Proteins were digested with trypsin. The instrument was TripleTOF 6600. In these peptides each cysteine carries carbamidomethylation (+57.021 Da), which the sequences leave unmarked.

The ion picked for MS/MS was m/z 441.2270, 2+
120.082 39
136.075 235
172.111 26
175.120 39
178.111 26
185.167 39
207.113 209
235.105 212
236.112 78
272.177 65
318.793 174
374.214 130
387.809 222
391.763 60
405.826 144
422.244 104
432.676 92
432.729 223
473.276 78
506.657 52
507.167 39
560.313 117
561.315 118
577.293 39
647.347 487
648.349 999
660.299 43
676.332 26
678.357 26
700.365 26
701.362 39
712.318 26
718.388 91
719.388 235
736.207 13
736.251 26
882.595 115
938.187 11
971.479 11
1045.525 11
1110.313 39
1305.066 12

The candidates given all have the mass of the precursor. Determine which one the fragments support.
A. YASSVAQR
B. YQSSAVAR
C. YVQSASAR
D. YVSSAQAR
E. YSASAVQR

Choice A (YASSVAQR). Matched b and y ions by option: 7 for A, 2 for B, 2 for C, 3 for D and 4 for E.

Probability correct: 0.99
Fragment assignments: 647.347 y6 | 136.075 immonium Y | 235.105 b2 | 207.113 a2 | 374.214 y3 | 560.313 y5 | 718.388 y7 | 473.276 y4 | 175.120 y1 | 701.362 y7-NH3 | 700.365 y7-H2O